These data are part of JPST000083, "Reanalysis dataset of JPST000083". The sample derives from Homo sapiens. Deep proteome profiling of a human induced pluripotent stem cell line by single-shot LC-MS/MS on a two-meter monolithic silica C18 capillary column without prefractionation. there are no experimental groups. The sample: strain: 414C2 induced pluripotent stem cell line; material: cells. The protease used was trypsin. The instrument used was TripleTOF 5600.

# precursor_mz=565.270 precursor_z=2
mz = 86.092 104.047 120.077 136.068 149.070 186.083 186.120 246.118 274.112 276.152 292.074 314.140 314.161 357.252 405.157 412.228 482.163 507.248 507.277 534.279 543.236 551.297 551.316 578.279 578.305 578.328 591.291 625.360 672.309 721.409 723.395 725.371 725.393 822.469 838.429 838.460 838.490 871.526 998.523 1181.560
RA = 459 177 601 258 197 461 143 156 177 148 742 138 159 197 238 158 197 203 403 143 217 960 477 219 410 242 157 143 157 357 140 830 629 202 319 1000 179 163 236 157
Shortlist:
- MC(cam)LFAGFQR (0.99)
Elemental formula: C50H76N14O12S2
Intensity explained: 29%
Protein match: Heterogeneous nuclear ribonucleoprotein U (HNRNPU, Q00839)
Residues: 593-601
Order taken from the database: M1-C2, G6-R9
Fragment ions: 292.074 (b2); 405.157 (b3); 507.277 (y4); 578.305 (y5); 725.371 (y6); 838.460 (y7)